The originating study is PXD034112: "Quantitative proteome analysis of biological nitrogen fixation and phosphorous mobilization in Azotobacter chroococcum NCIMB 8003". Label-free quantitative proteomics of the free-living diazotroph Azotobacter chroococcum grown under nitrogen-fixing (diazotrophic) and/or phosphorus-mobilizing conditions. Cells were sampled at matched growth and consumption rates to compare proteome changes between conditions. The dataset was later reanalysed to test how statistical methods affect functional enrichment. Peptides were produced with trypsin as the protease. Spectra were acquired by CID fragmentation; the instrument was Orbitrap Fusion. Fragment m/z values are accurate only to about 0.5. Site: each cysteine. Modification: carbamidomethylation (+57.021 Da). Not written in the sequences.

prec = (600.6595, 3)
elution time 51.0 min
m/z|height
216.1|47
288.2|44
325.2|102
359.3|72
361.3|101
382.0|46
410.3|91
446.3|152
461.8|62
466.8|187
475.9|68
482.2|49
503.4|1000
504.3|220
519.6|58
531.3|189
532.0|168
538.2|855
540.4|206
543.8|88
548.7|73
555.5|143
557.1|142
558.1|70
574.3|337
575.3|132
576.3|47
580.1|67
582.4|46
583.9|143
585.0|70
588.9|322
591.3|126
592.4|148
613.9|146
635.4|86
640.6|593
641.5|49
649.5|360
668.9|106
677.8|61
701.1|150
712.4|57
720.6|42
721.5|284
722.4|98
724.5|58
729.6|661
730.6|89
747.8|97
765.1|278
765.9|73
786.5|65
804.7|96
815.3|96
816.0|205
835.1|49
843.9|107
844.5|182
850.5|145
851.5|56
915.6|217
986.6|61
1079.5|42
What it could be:
1. IGTAGGTAHALEFAGSAIR (confidence 99%)
Molecular formula: C78H126N24O25 | Mass error: +13.4 ppm | Bonds covered: 13 of 18 | Order taken from the database: G6-A10, I18-R19
Identified fragments:
y2 +IR: 288.2
y3 +A: 359.3
y4 +S: 446.3
y5 +G: 503.4
y6 +A: 574.3
y7 +F: 721.5
y7++: 361.3
y8 +E: 850.5
y9++ +L: 482.2
y14++: 701.1
y15++ +G: 729.6
y16++ +A: 765.1
y17++ +T: 815.3
y18++ +G: 843.9
b11++: 475.9
b12 +E: 1079.5
b13++ +F: 613.9
b14++ +A: 649.5
y15-H2O++: 720.6
y18-H2O++: 835.1
b4-H2O: 325.2
b10-H2O++: 410.3
b11-H2O++: 466.8
b14-H2O++: 640.6
b15-H2O++: 668.9
b16-H2O++: 712.4
b12++ or b7-H2O: 540.4
y5 isotope: 504.3
y6 isotope: 575.3
y7 isotope: 722.4
y8 isotope: 851.5